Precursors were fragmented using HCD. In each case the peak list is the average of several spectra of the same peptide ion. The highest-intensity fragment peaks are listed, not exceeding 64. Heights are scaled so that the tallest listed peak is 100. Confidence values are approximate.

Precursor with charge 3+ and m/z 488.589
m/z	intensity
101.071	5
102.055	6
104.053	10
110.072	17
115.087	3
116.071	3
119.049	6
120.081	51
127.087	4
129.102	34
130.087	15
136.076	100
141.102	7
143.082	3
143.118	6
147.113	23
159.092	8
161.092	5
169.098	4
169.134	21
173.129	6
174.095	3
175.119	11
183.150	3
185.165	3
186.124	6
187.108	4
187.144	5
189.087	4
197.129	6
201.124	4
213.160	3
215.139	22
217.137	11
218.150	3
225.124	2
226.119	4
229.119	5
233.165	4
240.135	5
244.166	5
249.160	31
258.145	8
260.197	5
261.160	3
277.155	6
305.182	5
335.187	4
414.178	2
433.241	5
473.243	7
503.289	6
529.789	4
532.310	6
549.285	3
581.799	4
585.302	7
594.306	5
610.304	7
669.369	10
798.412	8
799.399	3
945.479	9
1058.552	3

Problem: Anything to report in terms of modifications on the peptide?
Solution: Modifications to report: none.

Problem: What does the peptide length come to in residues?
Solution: It has 12 residues.

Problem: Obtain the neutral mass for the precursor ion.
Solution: With 1.00728 as the proton mass, (m/z − 1.00728) × 3 = 1462.745 Da.

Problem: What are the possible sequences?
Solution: YLELFEHVQSAK [very high, 99%]

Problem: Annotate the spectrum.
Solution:
Q immonium	101.071
E immonium	102.055
H immonium	110.072
F immonium	120.081
y1-18	129.102
y1-17	130.087
Y immonium	136.076
y1	147.113
y2-17	201.124
y2	218.150
internal-LF-28	233.165
a2	249.160
y5-17(2+)	258.145
internal-LF	261.160
b2	277.155
y3	305.182
y6(2+)	335.187
internal-FEH	414.178
y4	433.241
y8(2+)	473.243
internal-LELF	503.289
y9(2+)	529.789
y5	532.310
y10-18(2+)	585.302
y10(2+)	594.306
y6	669.369
y7	798.412
y8	945.479

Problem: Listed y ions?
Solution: y1, y2, y3, y4, y5, y6, y7, y8, y9 and y10.

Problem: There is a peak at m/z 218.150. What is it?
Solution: m/z 218.150 is labelled y2, which refers to the last 2 residues (AK), charge 1+.

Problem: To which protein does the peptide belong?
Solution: Cytoplasmic trehalase (treF, P62601), residues 59 to 70.